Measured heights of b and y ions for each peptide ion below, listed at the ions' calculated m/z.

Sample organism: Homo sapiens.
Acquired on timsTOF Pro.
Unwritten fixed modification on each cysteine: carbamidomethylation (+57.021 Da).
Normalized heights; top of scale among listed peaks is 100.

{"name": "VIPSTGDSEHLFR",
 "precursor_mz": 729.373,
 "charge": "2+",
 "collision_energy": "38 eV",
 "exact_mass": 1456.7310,
 "mz": [322.187,555.314,788.405,903.432,960.453,1061.501,1148.533,1245.586],
 "int": [81,47,73,100,16,45,7,68],
 "label": ["y2","b6","y6","y7","y8","y9","y10","y11"]}

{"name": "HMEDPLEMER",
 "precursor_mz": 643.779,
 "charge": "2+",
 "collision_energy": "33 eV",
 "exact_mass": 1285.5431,
 "mz": [269.107,513.176,677.329,723.313,774.381,1018.451,1149.491],
 "int": [97,46,16,68,100,92,55],
 "label": ["b2","b4","y5","b6","y6","y8","y9"]}

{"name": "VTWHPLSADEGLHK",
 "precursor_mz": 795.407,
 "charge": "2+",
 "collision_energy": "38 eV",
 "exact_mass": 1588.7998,
 "mz": [284.172,524.262,583.320,698.347,969.500,1007.495,1066.553,1136.537,1203.612,1306.643],
 "int": [94,97,53,89,65,48,100,53,65,90],
 "label": ["y2","b4","y5","y6","y9","b9","y10","b10","y11","b12"]}

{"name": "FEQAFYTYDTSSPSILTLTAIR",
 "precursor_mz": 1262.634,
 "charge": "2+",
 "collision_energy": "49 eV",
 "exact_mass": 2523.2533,
 "mz": [359.240,405.177,476.214,623.282,674.420,786.346,787.504,887.393,1084.672,1165.484,1171.704,1266.531,1359.784,1474.811],
 "int": [92,65,90,100,69,31,52,76,34,87,55,18,61,35],
 "label": ["y3","b3","b4","b5","y6","b6","y7","b7","y10","b9","y11","b10","y13","y14"]}

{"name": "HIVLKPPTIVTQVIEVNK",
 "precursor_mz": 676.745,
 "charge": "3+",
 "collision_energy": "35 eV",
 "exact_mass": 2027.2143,
 "mz": [261.156,350.219,351.213,360.224,443.779,463.303,489.267,500.321,549.855,591.398,600.379,602.351,664.408,688.450,701.419,713.943,719.419,770.485,783.467,829.478,835.006,884.540,889.543,930.525,1029.594,1098.703,1142.678,1340.778,1437.831],
 "int": [56,65,57,46,77,51,37,62,70,53,79,48,66,29,100,67,72,59,66,40,44,26,89,62,89,49,56,39,18],
 "label": ["y2","b3","y6^2+","y3","b8^2+","b4","y4","b9^2+","b10^2+","b5","b11^2+","y5","b12^2+","b6","y6","b13^2+","y13^2+","b14^2+","y14^2+","y7","b15^2+","b16^2+","y16^2+","y8","y9","b10","y10","y12","y13"]}

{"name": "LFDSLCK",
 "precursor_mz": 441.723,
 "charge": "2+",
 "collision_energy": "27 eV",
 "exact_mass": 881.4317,
 "mz": [307.143,376.187,420.228,463.219,507.260,622.286],
 "int": [66,51,64,69,53,100],
 "label": ["y2","b3","y3","b4","y4","y5"]}

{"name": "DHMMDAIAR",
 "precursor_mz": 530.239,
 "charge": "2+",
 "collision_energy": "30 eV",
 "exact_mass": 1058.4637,
 "mz": [253.093,359.240,384.134,430.277,545.304,630.201,676.345,701.238,807.385,885.359],
 "int": [41,27,58,45,64,20,84,58,100,16],
 "label": ["b2","y3","b3","y4","y5","b5","y6","b6","y7","b8"]}

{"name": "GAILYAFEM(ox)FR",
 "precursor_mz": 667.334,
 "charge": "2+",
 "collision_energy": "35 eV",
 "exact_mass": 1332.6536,
 "mz": [242.150,469.223,518.297,589.334,598.265,736.403,745.334,816.371,865.445,979.434,1012.481,1092.518],
 "int": [46,29,38,14,38,3,46,100,20,28,39,43],
 "label": ["b3","y3","b5","b6","y4","b7","y5","y6","b8","y7","b9","y8"]}

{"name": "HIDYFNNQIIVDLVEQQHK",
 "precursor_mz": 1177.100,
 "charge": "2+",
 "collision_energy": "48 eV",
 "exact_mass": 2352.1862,
 "mz": [669.331,768.400,790.352,881.484,996.511,1095.579,1208.663],
 "int": [24,100,75,60,48,49,14],
 "label": ["y5","y6","b6","y7","y8","y9","y10"]}

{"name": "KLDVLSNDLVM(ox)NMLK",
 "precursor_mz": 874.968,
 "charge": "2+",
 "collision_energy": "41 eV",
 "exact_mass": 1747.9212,
 "mz": [260.197,357.213,569.366,656.398,751.384,885.468,1180.570,1244.656,1293.654,1392.723],
 "int": [99,79,100,99,74,63,20,43,57,72],
 "label": ["y2","b3","b5","b6","y6","b8","y10","b11","y11","y12"]}